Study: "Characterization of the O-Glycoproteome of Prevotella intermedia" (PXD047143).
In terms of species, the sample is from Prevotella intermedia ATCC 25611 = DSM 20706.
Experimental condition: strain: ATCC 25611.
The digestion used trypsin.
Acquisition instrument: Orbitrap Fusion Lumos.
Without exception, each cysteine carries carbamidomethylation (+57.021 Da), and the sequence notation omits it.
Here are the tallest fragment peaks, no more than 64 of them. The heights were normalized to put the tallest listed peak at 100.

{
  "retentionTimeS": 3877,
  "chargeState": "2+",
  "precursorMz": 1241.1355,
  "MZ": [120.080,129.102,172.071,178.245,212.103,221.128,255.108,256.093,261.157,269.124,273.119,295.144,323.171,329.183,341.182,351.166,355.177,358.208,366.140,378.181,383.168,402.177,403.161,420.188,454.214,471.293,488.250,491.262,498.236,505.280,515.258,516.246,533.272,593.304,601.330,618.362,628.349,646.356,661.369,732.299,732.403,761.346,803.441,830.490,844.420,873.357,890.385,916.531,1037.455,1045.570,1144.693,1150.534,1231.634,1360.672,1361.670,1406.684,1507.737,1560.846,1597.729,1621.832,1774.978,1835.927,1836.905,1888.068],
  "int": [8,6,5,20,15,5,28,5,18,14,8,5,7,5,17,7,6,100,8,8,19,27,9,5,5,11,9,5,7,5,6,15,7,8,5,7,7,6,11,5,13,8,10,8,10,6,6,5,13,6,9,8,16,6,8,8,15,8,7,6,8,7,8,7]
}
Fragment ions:
mz,ion
358.21,y(3)
255.11,b(3)-H2O
402.18,b(4)-H2O
261.16,y(2)
341.18,y(3)-NH3
1231.63,y(11)
516.25,b(5)-NH3
1507.74,y(13)
212.10,PN internal
732.40,y(6)
471.29,y(4)
844.42,b(8)-NH3
803.44,y(7)
403.16,b(4)-NH3
120.08,imm F
1361.67,y(12) isotope
273.12,b(3)
618.36,y(5)
533.27,b(5)
1835.93,y(16)
628.35,b(6)-H2O
1045.57,y(9)
1360.67,y(12)
646.36,b(6)
129.10,y(1)-H2O
515.26,b(5)-H2O
505.28,a(5)
601.33,y(5)-NH3
420.19,b(4)
329.18,LNT internal
256.09,b(3)-NH3
172.07,b(2)
916.53,y(8)
Likeliest peptide: NGTFLLNTIFEGEELANFIPNK
How sure: confident
Formula: C114H173N27O35; Theoretical neutral mass: 2480.2587 Da; Precursor error: -0.9 ppm; Explained intensity: 62%; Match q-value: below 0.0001; Order not fixed by the main ion series: N1-G2, N7-I9, G12-E13, N21-K22